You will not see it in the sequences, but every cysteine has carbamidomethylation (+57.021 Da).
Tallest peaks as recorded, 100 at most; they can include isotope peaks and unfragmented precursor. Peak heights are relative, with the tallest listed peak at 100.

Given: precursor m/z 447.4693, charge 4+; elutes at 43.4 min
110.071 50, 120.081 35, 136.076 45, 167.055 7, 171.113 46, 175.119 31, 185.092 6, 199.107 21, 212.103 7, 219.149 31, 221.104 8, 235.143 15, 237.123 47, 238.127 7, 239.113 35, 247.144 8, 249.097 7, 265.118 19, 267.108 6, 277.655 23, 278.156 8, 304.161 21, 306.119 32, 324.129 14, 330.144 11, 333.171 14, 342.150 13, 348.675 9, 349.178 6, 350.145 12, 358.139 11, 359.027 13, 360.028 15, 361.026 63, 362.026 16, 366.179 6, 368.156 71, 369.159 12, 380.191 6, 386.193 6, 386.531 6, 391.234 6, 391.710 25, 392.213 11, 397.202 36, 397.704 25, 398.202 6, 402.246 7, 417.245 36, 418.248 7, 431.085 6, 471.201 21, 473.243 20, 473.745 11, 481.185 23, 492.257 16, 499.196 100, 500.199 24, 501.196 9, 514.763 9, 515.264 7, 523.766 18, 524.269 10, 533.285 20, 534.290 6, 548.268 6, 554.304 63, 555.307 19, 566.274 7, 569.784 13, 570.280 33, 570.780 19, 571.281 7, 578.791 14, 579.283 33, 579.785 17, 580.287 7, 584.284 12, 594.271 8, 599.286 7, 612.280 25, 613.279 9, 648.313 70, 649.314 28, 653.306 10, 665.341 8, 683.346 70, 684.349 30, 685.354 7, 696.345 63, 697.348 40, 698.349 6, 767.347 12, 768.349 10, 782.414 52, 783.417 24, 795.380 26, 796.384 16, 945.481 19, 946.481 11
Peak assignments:
175.12: y1
304.16: y2
417.25: y3
554.30: y4
277.66: y4(2+)
683.35: y5
782.41: y6
391.71: y6(2+)
945.48: y7
473.24: y7(2+)
523.77: y8(2+)
239.11: b2
368.16: b3
499.20: b4
612.28: b5
665.34: y5-18
333.17: y5-18(2+)
514.76: y8-18(2+)
578.79: y9-18(2+)
579.28: y9-17(2+)
221.10: b2-18
350.15: b3-18
481.19: b4-18
594.27: b5-18
471.20: a4
584.28: a5
237.12: internal TY-28
249.10: internal EH-18
265.12: internal TY
267.11: internal EH
366.18: internal VEH
380.19: internal EHI
110.07: imm(H)
136.08: imm(Y)
238.13: internal TY-28 isotope
278.16: y4(2+) isotope
369.16: b3 isotope
392.21: y6(2+) isotope
418.25: y3 isotope
473.75: y7(2+) isotope
500.20: b4 isotope
515.26: y8-18(2+) isotope
524.27: y8(2+) isotope
555.31: y4 isotope
579.79: y9-17(2+) isotope
580.29: y9-17(2+) 2nd isotope
613.28: b5 isotope
684.35: y5 isotope
685.35: y5 2nd isotope
783.42: y6 isotope
946.48: y7 isotope
Proposed peptide: HTEMIQTYVEHIER via the M+1 peak 0.90
Mods: none | Calculated mass: 1784.8516 Da | Protein match: C-Jun-amino-terminal kinase-interacting protein 3 (MAPK8IP3, Q9UPT6) | Protein positions: 168-181 | Species: Homo sapiens | Precursor neutral mass: 1785.848 Da (M+1 peak) | Order not shown by the fragments: H1-T2

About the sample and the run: The sample comes from Homo sapiens. The enzyme used for digestion was trypsin. Ion dissociation was performed by HCD.